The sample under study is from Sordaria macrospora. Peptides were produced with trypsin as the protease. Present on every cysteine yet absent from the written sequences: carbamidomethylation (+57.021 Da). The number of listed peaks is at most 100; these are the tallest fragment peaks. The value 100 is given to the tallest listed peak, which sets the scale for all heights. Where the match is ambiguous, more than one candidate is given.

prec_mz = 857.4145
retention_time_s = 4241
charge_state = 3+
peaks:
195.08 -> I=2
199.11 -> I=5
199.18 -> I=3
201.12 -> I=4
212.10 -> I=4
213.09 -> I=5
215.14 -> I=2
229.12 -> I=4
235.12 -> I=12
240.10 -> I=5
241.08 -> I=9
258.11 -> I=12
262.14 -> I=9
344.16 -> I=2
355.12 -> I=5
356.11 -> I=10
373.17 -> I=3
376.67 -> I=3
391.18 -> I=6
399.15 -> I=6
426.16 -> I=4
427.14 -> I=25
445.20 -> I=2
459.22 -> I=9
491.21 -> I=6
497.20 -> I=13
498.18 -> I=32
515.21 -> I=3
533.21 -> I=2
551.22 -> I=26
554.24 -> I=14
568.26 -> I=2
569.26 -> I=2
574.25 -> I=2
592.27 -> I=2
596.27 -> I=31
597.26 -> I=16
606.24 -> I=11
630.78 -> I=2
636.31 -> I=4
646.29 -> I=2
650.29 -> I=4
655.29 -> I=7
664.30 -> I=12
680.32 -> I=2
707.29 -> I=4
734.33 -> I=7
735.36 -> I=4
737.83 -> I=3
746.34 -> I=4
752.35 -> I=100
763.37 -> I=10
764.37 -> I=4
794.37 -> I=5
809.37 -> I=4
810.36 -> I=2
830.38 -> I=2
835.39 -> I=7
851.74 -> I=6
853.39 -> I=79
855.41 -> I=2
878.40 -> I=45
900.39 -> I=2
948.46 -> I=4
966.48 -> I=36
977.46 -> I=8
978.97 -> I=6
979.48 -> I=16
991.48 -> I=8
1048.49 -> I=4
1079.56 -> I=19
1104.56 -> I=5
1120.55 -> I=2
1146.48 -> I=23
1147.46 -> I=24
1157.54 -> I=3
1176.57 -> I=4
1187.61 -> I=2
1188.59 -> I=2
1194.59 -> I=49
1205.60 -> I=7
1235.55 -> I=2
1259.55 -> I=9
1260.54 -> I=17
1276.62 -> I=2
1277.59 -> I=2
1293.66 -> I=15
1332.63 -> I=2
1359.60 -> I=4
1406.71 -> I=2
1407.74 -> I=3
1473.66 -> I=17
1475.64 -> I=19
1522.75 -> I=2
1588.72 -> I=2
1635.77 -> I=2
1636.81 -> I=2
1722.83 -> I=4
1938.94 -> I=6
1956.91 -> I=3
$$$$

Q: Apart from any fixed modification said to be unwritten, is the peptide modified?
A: No reportable modification.

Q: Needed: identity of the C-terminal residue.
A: The residue is lysine (K).

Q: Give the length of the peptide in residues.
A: 23 amino acid residues.

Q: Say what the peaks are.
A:
- y2 +DK, 262.14
- y3 +E, 391.18
- y4 +Y, 554.24
- y5 +T, 655.29
- y6 +P, 752.35
- y6++, 376.67
- y7 +T, 853.39
- y8 +L, 966.48
- y9 +L, 1079.56
- y10 +D, 1194.59
- y11 +V, 1293.66
- y15, 1722.83
- y17++ +PH, 978.97
- b2 +QE, 258.11
- b5 +DAA, 515.21
- b14++, 746.34
- y3-H2O, 373.17
- y6-H2O, 734.33
- y7-H2O, 835.39
- y8-H2O, 948.46
- y10-H2O, 1176.57
- y11-NH3, 1276.62
- y17-H2O, 1938.94
- b2-H2O, 240.10
- b2-NH3, 241.08
- b3-H2O, 355.12
- b3-NH3, 356.11
- b4-H2O, 426.16
- b4-NH3, 427.14
- b5-H2O, 497.20
- b5-NH3, 498.18
- b6-H2O, 596.27
- b8-H2O, 830.38
- b11-H2O, 1146.48
- b11-NH3, 1147.46
- b12-H2O, 1259.55
- b12-NH3, 1260.54
- b12-NH3++, 630.78
- b14-H2O, 1473.66
- p-NH3+++, 851.74
- internal TP, 199.11
- internal DL-CO, 201.12
- internal LT, 215.14
- internal DL, 229.12
- internal PH, 235.12
- internal PTYE, 491.21
- internal PHSND, 551.22
- internal PTYED, 606.24
- internal PHSNDL, 664.30

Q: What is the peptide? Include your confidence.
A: QEDAAVPHSNDLVDLLTPTYEDK
P(correct): 99%
Other candidates: none